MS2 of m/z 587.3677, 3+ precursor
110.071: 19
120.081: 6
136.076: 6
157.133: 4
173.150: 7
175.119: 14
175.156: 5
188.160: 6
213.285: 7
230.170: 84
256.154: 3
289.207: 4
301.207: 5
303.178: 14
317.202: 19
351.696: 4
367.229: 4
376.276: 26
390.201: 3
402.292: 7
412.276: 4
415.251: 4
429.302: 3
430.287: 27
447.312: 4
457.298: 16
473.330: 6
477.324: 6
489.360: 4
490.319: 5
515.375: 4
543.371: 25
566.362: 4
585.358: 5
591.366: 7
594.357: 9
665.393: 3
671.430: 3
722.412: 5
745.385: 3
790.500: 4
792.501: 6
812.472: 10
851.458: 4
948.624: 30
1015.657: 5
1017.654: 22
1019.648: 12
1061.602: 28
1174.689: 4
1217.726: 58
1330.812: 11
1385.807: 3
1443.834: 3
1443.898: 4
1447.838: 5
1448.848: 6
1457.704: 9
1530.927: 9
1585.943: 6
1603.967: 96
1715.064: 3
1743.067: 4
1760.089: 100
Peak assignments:
376.28 y1+
490.32 y2+
591.37 y3+
948.62 y4+
1217.73 y7+
1330.81 y8+
1443.90 y9+
317.20 b1+
430.29 b2+
543.37 b3+
812.47 b6+
412.28 b2-H2O+
289.21 a1+
402.29 a2+
515.38 a3+
1760.09 p+
230.17 cleaved tag
ID: (+229.16)-SILPGDK(+229.16)TNK(+229.16)
Match probability: 0.99
Calculated mass: 1759.0812 Da
Precursor mass error: +0.0 ppm
Explained intensity: 51%
Protein's organism: Homo sapiens
Residues whose order the peaks leave open: P4-D6

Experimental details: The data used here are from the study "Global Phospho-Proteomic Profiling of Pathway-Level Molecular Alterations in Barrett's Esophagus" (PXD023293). Source species: Homo sapiens. The sample: material: esophageal biopsy; multiplexed: Barrett's esophagus, paired adjacent normal and non-Barrett's control biopsies. Digestion enzyme: trypsin. What were the spectra measured on? Q Exactive HF-X. Processing: isotope clusters collapsed and converted to charge 1; other peaks left as measured.